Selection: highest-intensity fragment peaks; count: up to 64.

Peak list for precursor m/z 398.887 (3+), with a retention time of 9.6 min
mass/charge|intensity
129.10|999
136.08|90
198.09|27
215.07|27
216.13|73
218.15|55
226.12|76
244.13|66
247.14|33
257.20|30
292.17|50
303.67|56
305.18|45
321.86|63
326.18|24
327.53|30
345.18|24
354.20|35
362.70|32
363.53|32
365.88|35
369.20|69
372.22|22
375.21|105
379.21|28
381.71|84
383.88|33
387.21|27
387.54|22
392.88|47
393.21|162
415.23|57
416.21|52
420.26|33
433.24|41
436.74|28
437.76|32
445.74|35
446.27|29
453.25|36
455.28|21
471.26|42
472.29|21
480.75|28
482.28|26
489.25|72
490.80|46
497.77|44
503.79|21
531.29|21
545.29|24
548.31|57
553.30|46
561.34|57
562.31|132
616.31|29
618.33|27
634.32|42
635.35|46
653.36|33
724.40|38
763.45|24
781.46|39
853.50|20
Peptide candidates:
#1 [Acetyl]-GDKKYKQSKA [99%]
Modifications: acetylation on the N-terminus; Theoretical neutral mass: 1193.6404 Da; Matched intensity: 37%; Bonds covered: 8 of 9; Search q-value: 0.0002; Precursor neutral mass: 1193.639 Da
Peak assignments: y2 = 218.15, y3 = 305.18, y4 = 433.24, y5 = 561.34, y6 = 724.40, y6²⁺ = 362.70, y8²⁺ = 490.80, y8³⁺ = 327.53, y9²⁺ = 548.31, y9³⁺ = 365.88, b2 = 215.07, b4 = 471.26, b5 = 634.32, b6²⁺ = 381.71, b7²⁺ = 445.74, b8²⁺ = 489.25, b9²⁺ = 553.30, y4-H2O = 415.23, y4-NH3 = 416.21, y8-NH3²⁺ = 482.28, b4-H2O = 453.25, b5-H2O = 616.31, b7-H2O²⁺ = 436.74, b8-NH3²⁺ = 480.75, parent-H2O³⁺ = 392.88, parent-NH3³⁺ = 393.21, internal KKY = 420.26, internal KQSK = 472.29, immonium Y = 136.08

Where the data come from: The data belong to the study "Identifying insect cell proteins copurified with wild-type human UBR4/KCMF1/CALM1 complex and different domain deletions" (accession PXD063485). Origin (species): Trichoplusia ni. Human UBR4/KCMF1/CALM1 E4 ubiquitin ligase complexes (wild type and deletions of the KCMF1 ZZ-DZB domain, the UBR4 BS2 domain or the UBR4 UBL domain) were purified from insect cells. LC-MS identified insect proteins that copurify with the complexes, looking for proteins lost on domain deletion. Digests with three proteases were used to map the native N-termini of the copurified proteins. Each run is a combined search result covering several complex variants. Conditions of this sample: strain: High Five cells; material: purified recombinant human UBR4/KCMF1/CALM1 complex with copurified insect proteins; extract: HisTrap affinity and size-exclusion purification. The peptides result from digestion with Asp-N. Acquisition details: instrument Orbitrap Exploris 480, fragmentation HCD.